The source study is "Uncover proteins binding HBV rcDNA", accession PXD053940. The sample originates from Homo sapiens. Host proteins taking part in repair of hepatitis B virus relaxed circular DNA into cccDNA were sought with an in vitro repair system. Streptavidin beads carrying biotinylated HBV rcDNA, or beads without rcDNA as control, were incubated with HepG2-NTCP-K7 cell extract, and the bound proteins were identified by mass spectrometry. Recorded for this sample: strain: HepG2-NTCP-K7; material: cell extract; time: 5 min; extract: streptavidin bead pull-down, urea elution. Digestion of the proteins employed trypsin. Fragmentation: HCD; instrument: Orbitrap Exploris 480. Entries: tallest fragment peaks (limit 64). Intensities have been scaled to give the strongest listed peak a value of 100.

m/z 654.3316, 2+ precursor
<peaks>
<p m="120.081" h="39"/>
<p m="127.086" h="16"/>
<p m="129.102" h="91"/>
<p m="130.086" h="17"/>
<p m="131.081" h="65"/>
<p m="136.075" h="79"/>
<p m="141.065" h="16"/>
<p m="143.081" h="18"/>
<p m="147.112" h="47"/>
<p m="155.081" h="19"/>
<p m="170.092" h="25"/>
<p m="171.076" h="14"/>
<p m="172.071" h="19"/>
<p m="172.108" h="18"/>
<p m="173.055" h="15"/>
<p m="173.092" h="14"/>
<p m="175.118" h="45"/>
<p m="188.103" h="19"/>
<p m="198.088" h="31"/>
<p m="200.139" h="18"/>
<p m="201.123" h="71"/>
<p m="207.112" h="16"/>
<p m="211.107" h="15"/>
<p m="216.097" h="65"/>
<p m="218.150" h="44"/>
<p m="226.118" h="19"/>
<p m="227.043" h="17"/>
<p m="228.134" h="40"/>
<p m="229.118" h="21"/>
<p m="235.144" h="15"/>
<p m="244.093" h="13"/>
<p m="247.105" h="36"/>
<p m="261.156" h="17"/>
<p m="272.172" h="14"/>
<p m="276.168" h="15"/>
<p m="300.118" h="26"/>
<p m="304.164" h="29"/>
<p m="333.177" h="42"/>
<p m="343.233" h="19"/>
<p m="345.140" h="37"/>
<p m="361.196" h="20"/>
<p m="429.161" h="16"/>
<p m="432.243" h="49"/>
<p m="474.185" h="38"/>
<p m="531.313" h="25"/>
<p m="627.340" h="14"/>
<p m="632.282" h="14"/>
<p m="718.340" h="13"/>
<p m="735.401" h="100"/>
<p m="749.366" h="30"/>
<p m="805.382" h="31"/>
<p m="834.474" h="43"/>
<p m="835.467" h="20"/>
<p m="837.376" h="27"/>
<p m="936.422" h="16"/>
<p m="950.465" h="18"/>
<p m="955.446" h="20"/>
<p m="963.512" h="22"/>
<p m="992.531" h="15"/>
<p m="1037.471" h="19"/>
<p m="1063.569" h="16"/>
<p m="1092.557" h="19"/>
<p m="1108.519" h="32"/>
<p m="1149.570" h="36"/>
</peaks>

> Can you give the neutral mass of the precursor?
The calculation (m/z − 1.00728) × 2 returns 1306.649 Da.

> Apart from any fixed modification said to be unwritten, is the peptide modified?
Yes. Modification(s): carbamidomethylation on the N-terminus.

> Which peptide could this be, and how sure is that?
(cam)-TGEEVGFVVDAK - strong

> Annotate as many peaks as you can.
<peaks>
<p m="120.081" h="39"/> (immonium F)
<p m="127.086" h="16"/> (none)
<p m="129.102" h="91"/> (y1-H2O)
<p m="130.086" h="17"/> (y1-NH3)
<p m="131.081" h="65"/> (a1)
<p m="136.075" h="79"/> (none)
<p m="141.065" h="16"/> (none)
<p m="143.081" h="18"/> (none)
<p m="147.112" h="47"/> (y1)
<p m="155.081" h="19"/> (none)
<p m="170.092" h="25"/> (none)
<p m="171.076" h="14"/> (none)
<p m="172.071" h="19"/> (none)
<p m="172.108" h="18"/> (none)
<p m="173.055" h="15"/> (none)
<p m="173.092" h="14"/> (none)
<p m="175.118" h="45"/> (none)
<p m="188.103" h="19"/> (a2)
<p m="198.088" h="31"/> (b2-H2O)
<p m="200.139" h="18"/> (y2-H2O)
<p m="201.123" h="71"/> (y2-NH3)
<p m="207.112" h="16"/> (none)
<p m="211.107" h="15"/> (internal EV-H2O)
<p m="216.097" h="65"/> (b2)
<p m="218.150" h="44"/> (y2)
<p m="226.118" h="19"/> (none)
<p m="227.043" h="17"/> (none)
<p m="228.134" h="40"/> (none)
<p m="229.118" h="21"/> (internal EV)
<p m="235.144" h="15"/> (none)
<p m="244.093" h="13"/> (none)
<p m="247.105" h="36"/> (none)
<p m="261.156" h="17"/> (none)
<p m="272.172" h="14"/> (none)
<p m="276.168" h="15"/> (none)
<p m="300.118" h="26"/> (none)
<p m="304.164" h="29"/> (internal VGF)
<p m="333.177" h="42"/> (y3)
<p m="343.233" h="19"/> (none)
<p m="345.140" h="37"/> (b3)
<p m="361.196" h="20"/> (none)
<p m="429.161" h="16"/> (none)
<p m="432.243" h="49"/> (y4)
<p m="474.185" h="38"/> (b4)
<p m="531.313" h="25"/> (y5)
<p m="627.340" h="14"/> (none)
<p m="632.282" h="14"/> (none)
<p m="718.340" h="13"/> (none)
<p m="735.401" h="100"/> (y7)
<p m="749.366" h="30"/> (none)
<p m="805.382" h="31"/> (none)
<p m="834.474" h="43"/> (y8)
<p m="835.467" h="20"/> (none)
<p m="837.376" h="27"/> (none)
<p m="936.422" h="16"/> (none)
<p m="950.465" h="18"/> (none)
<p m="955.446" h="20"/> (none)
<p m="963.512" h="22"/> (y9)
<p m="992.531" h="15"/> (none)
<p m="1037.471" h="19"/> (none)
<p m="1063.569" h="16"/> (none)
<p m="1092.557" h="19"/> (y10)
<p m="1108.519" h="32"/> (none)
<p m="1149.570" h="36"/> (y11)
</peaks>

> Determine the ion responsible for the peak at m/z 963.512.
m/z 963.512 is labelled y9, which refers to the last 9 residues (EVGFVVDAK), charge 1+.